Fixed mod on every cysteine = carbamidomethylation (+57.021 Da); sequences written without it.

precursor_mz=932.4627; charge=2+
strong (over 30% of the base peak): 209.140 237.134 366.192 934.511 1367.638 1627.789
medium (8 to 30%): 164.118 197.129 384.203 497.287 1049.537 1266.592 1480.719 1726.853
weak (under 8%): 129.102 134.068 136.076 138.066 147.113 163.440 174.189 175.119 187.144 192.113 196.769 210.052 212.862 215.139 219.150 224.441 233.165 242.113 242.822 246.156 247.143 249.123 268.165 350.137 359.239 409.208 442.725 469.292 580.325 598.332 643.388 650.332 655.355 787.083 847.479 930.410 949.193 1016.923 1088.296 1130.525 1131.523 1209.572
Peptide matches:
1. HVFITGCDSGFGNLLAR 0.99
Modified residues: only the fixed ones
Chemical formula: C82H126N24O24S
Calculated monoisotopic mass: 1862.9098 Da
Precursor mass error: +0.6 ppm
Backbone bonds with an ion: 13 of 16
Protein match: Retinol dehydrogenase 1 (rdh1, A0A8C4IL34)
Observed mass: 1862.911 Da
Assignments: a2 (209.140); b2 (237.134); y15 (1627.789); y13 (1367.638); b3-H2O (366.192); y9 (934.511); y12 (1266.592); y14 (1480.719); b3 (384.203); b4 (497.287); y16 (1726.853); y10 (1049.537); int. IT-H2O (197.129); a4 (469.292); y1 (175.119); y11 (1209.572); y6 (643.388); b5 (598.332); y8 (847.479); int. IT-CO (187.144); b8 (930.410); int. IT (215.139); int. VF (247.143); b5-H2O (580.325); y2 (246.156); y3 (359.239); b6 (655.355); int. VF-CO (219.150)

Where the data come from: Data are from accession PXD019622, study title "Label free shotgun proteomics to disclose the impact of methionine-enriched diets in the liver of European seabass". Sampled organism(s): Dicentrarchus labrax. Sample details: material: liver; time: 85 days of feeding. Protease used: trypsin. Spectrometer: Q Exactive.